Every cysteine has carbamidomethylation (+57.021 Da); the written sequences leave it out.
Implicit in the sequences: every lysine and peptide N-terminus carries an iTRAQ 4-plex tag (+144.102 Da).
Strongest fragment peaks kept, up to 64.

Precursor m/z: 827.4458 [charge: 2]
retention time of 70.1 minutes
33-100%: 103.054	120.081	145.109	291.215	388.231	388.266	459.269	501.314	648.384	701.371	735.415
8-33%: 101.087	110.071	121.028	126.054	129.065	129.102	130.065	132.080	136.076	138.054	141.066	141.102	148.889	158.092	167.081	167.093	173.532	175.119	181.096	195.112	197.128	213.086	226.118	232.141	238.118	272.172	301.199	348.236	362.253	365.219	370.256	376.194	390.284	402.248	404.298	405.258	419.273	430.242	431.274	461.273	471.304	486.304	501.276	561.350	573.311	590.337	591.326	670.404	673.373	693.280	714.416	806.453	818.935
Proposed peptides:
  SLNNQFASFID[Dehydrated]K - 0.90
Modified residues: dehydration on D11 | Elemental formula: C70[13C]6H116N18[15N]2O21 | Precursor error: +0.3 ppm | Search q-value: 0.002 | Protein match: Keratin, type II cytoskeletal 1 (KRT1, P04264) | Protein's organism: Homo sapiens
Peak identities: {"immonium F": 120.081, "cleaved tag": 145.109, "b1": 232.141, "y1": 291.215, "y2": 388.231, "a3": 431.274, "b3": 459.269, "y3": 501.314, "b4": 573.311, "y4": 648.384, "a5": 673.373, "b5": 701.371, "y5": 735.415, "y6": 806.453, "parent-NH3 2+": 818.935}

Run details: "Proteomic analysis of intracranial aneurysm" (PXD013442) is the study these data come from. Sampled organism(s): Homo sapiens. The sample: material: brain vessel tissue; groups in itraq mix: control and three intracranial aneurysm subgroups (pooled). The digestion used trypsin. MS instrument: LTQ Orbitrap | fragmentation: HCD.